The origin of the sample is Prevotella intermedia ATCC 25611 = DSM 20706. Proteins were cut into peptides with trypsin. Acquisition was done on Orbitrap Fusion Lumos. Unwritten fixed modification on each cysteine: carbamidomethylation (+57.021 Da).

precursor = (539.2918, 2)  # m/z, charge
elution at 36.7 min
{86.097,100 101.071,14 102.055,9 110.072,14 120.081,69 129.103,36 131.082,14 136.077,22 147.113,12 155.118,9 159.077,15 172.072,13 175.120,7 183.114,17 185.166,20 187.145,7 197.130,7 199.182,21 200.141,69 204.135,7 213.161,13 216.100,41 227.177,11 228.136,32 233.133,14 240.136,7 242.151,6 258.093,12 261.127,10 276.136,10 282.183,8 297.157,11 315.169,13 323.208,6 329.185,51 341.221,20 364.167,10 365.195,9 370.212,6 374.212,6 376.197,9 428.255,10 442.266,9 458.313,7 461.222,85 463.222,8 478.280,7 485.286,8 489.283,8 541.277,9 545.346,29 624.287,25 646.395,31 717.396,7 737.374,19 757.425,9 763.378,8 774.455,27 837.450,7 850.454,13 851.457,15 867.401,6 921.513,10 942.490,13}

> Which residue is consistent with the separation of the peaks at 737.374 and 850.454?
That is a gap of 113.080, so it matches leucine or isoleucine (L/I) (residue mass 113.084).

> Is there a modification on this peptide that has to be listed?
None.

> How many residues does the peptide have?
It contains 9 residues.

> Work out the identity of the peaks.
{"147.113": "y1", "204.135": "y2", "364.167": "y3", "461.222": "y4", "624.287": "y5", "737.374": "y6", "850.454": "y7", "228.136": "b2", "341.221": "b3", "129.103": "y1-H2O", "323.208": "b3-H2O", "200.141": "a2", "374.212": "int. LYP", "86.097": "imm. L/I", "136.077": "imm. Y"}

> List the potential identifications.
NLLLYPCGK
How sure: 0.99